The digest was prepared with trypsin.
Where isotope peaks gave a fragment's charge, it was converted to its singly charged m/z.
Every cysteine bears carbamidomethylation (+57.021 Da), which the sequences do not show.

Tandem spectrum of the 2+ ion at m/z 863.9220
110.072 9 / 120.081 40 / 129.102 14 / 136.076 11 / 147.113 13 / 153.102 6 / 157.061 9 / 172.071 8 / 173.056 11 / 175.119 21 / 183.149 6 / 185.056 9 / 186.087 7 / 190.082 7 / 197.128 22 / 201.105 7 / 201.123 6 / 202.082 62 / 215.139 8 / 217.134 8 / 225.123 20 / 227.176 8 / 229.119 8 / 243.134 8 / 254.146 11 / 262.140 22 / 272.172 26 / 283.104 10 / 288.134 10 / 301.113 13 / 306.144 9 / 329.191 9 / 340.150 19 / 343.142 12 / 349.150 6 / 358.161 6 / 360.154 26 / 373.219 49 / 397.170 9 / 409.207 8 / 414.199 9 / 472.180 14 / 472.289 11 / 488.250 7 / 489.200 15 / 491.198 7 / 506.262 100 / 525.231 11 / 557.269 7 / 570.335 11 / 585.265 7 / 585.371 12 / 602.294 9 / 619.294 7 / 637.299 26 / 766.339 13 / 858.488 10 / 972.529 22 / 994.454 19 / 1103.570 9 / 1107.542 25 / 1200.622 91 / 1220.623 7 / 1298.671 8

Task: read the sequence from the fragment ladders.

The neutral mass is 1725.829 Da for the 2+ precursor at m/z 863.9220.

From the C-terminus, the y series, with water plus one proton (19.018) as its origin:
y1 147.113: +128.095 = K
y2 262.140: +115.027 = D
y3 409.207: +147.067 = F
y4 506.262: +97.055 = P
y5 637.299: +131.037 = M
y6 766.339: +129.040 = E
y8 994.454: +228.115 = tentatively D + L/I, or E + V, order unknown
y9 1107.542: +113.088 = L/I
y10 1220.623: +113.081 = L/I
Step from the last y ion to MH+: 506.21 = a gap, not read here

Here is the b series, read from the N-terminus and starting from a proton (1.007):
b2 202.082: +201.075 = tentatively N + S, order unknown
b3 349.150: +147.068 = F

The complement of y 1220.623 lies 158.07 from b 349.150: tentatively A + S, or G + T, order unknown

What the steps support is (201.075 Da)F(158.07 Da)LL(228.115 Da)EMPFDK; they leave the rest open. L = Leu or Ile.

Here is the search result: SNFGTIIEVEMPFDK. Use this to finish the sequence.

Gap 201.075 -> SN (201.075)
Gap 158.07 -> GT (158.069)
Gap 228.115 -> EV (228.111)
The peptide's calculated mass is 1725.828 Da.

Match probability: 0.99
Interpreted peaks: 147.113 [y1] | 262.140 [y2] | 409.207 [y3] | 506.262 [y4] | 637.299 [y5] | 766.339 [y6] | 994.454 [y8] | 1107.542 [y9] | 1220.623 [y10] | 202.082 [b2] | 349.150 [b3] | 129.102 [y1-H2O] | 488.250 [y4-H2O] | 619.294 [y5-H2O] | 185.056 [b2-NH3] | 602.294 [b6-H2O] | 288.134 [int(FGT-H2O)] | 306.144 [int(FGT)] | 340.150 [int(EVE-H2O)] | 358.161 [int(EVE)] | 360.154 [int(PFD)] | 489.200 [int(EVEM)] | 491.198 [int(MPFD)] | 120.081 [Imm-F]